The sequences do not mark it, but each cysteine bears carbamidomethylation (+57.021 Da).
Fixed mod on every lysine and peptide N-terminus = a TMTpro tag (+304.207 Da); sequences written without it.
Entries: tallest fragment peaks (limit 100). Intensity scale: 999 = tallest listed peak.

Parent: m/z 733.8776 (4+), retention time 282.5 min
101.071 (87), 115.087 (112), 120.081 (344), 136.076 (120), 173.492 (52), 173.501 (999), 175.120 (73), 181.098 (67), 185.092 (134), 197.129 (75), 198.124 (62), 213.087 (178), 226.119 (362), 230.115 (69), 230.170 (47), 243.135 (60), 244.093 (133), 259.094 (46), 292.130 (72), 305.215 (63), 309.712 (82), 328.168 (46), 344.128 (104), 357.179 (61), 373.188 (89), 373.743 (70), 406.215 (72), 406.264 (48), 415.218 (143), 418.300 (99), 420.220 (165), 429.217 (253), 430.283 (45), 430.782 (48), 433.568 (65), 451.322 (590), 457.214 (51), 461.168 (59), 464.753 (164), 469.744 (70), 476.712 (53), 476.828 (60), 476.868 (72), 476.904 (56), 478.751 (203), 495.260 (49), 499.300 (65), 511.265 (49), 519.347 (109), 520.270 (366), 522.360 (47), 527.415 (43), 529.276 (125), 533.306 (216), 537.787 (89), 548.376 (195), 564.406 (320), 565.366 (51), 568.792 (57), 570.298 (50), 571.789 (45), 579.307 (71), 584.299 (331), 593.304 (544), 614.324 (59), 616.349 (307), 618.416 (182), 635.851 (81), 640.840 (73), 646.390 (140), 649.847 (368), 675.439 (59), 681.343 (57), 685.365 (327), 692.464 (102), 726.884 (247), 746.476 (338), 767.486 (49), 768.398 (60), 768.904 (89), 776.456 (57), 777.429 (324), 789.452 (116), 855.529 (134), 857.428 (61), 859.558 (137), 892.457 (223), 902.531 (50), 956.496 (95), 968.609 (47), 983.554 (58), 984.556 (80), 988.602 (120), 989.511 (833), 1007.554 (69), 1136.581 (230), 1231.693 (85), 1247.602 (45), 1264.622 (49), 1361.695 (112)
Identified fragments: y1 (175.120), y4 (420.220), y5 (533.306), y6 (646.390), y7 (777.429), y8 (892.457), y9 (989.511), y9++ (495.260), y10 (1136.581), y10++ (568.792), y12 (1361.695), y12++ (681.343), b2 (499.300), b3 (614.324), b5 (857.428), b5++ (429.217), b6 (956.496), b6++ (478.751), b7++ (529.276), b8++ (593.304), b9++ (649.847), b10++ (685.365), y11-NH3 (1247.602), b6-H2O++ (469.744), b7-H2O++ (520.270), b8-H2O++ (584.299), b9-H2O++ (640.840), b11-H2O++ (726.884), int. PD-CO (185.092), int. PQ-CO (198.124), int. PD (213.087), int. PQ (226.119), int. TQ (230.115), int. PDM (344.128), int. PQF (373.188), int. PDMI (457.214), int. PDMIL (570.298), Q immonium (101.071), F immonium (120.081), cleaved tag (305.215)
Best match: GHN(+0.98)GWVTQIATTPQFPDMILSASR, 98%
Modified residues: deamidation on N3
Chemical formula: C124[13C]7H203N33[15N]2O39S
Share of listed intensity explained: 51%
Source protein: Small ribosomal subunit protein RACK1 (Rack1, P68040)
Protein positions: 13-36
Measured neutral mass: 2931.481 Da

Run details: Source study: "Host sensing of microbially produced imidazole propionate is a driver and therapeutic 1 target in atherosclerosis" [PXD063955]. The material is from Mus musculus. The digest was prepared with trypsin. The mass spectrometer used was Orbitrap Fusion, with HCD as the fragmentation method.